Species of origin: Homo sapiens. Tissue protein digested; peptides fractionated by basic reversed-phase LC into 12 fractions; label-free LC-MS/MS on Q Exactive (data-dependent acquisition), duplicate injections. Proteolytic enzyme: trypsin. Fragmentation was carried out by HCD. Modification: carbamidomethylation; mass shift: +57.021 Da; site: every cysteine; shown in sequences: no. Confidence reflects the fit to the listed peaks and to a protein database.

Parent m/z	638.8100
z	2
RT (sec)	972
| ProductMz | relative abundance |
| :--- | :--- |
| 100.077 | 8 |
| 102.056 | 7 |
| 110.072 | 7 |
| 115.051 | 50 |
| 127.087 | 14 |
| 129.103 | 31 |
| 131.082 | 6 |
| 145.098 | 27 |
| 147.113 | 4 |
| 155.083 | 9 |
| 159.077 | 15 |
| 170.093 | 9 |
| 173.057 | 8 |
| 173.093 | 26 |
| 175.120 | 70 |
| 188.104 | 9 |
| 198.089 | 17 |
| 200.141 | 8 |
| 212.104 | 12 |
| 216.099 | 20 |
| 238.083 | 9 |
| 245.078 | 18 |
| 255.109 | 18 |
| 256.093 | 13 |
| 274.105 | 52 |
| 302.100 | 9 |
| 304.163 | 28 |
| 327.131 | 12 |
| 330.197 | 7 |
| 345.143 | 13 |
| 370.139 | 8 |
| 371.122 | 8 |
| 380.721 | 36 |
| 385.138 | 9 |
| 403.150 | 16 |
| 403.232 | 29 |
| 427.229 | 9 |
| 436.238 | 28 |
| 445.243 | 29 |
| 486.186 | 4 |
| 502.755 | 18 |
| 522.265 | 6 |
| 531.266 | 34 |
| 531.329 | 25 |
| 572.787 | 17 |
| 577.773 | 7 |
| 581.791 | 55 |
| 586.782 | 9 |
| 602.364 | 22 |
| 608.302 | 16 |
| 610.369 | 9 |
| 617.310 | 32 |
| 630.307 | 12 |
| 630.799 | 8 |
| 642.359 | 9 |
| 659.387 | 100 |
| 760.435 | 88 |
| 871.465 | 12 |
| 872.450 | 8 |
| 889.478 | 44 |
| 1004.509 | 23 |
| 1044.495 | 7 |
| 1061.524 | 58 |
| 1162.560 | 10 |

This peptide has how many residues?
A total of 12 residues.

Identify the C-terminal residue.
Arginine [R].

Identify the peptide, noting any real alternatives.
(carb)-ATGDETGAKVER
Certainty: almost certain

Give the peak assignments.
| m/z | ion |
|---|---|
| 175.12 | y1 +R |
| 304.16 | y2 +E |
| 403.23 | y3 +V |
| 531.33 | y4 +K |
| 602.36 | y5 +A |
| 659.39 | y6 +G |
| 330.20 | y6 2+ |
| 760.44 | y7 +T |
| 380.72 | y7 2+ |
| 889.48 | y8 +E |
| 445.24 | y8 2+ |
| 1004.51 | y9 +D |
| 502.76 | y9 2+ |
| 1061.52 | y10 +G |
| 531.27 | y10 2+ |
| 581.79 | y11 2+ +T |
| 115.05 | b1 +(carb)-A |
| 216.10 | b2 +T |
| 642.36 | y6-NH3 |
| 871.47 | y8-H2O |
| 872.45 | y8-NH3 |
| 436.24 | y8-H2O 2+ |
| 1044.50 | y10-NH3 |
| 522.27 | y10-H2O 2+ |
| 572.79 | y11-H2O 2+ |
| 198.09 | b2-H2O |
| 255.11 | b3-H2O |
| 370.14 | b4-H2O |
| 188.10 | a2 |
| 131.08 | internal TG-CO |
| 159.08 | internal TG |
| 173.06 | internal GD |
| 200.14 | internal AK |
| 245.08 | internal DE |
| 256.09 | internal TGD-H2O |
| 274.11 | internal TGD |
| 302.10 | internal GDE |
| 403.15 | internal TGDE |
| 102.06 | imm(E) |

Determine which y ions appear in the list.
y1, y2, y3, y4, y5, y6, y7, y8, y9, y10 and y11.

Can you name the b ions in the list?
b1 and b2.